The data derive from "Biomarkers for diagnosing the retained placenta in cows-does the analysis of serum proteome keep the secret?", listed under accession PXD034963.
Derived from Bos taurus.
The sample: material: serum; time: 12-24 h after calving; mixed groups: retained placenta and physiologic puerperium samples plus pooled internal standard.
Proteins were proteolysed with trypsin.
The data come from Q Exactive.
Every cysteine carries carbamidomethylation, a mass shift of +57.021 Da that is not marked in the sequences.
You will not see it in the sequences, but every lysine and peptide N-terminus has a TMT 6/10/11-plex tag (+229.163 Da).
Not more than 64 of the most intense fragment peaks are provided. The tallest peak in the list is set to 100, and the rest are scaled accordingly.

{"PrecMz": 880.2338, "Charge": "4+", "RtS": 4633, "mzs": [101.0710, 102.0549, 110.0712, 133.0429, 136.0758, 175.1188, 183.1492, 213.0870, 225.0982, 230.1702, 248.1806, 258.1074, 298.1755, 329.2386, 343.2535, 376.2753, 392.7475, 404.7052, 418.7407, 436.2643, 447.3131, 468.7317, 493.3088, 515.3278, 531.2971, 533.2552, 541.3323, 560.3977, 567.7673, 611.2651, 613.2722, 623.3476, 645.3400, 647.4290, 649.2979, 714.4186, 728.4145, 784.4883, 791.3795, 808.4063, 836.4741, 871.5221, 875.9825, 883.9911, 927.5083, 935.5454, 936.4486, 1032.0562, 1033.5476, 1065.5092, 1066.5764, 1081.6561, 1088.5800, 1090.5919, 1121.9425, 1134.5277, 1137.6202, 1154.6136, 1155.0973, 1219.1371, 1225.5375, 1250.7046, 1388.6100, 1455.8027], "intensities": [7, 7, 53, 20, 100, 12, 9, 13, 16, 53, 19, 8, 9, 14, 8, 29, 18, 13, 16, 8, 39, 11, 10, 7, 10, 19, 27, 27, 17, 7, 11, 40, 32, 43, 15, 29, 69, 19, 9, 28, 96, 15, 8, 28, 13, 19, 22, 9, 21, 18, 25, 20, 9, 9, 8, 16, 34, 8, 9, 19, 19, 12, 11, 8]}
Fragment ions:
728.4145 → b9++
230.1702 → cleaved tag
110.0712 → immonium H
647.4290 → y4
623.3476 → b7++
447.3131 → y2
376.2753 → y1
883.9911 → b12++
541.3323 → y8++
560.3977 → y3
1033.5476 → b15++
133.0429 → immonium C(cam)
1081.6561 → y8
1219.1371 → b18++
784.4883 → y5
392.7475 → y5++
225.0982 → internal SH
871.5221 → y6
927.5083 → b13++
213.0870 → internal PD
1088.5800 → y18++
791.3795 → b5
1032.0562 → y17++
298.1755 → internal PLS
1154.6136 → b17++
343.2535 → b1
436.2643 → y6++
875.9825 → p-NH3++++
102.0549 → immonium E
611.2651 → internal PVDSPD
Putative peptide: LCAGCPKPIPVDSPDLEEPLSHSIAK
Confidence in the match: almost certain
Modifications: only the fixed ones
Theoretical neutral mass: 3516.8929 Da
Precursor mass error: +3.7 ppm
Bonds covered: 16 of 25
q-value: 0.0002
Measured neutral mass: 3516.906 Da
Stretches of unproven order: C2-C5, P6-K7, P10-D12, P14-D15, L16-E17, P19-L20
Likely co-fragmented peptide: SVDNYQECYLAMVPSHAVVAR/3 at m/z 880.10, with y1 175.1188, y5 515.3278, b3 531.2971, b4 645.3400, b5 808.4063, y8 836.4741, y9 935.5454, b7 1065.5092, y10 1066.5764, y11 1137.6202, b8 1225.5375, y12 1250.7046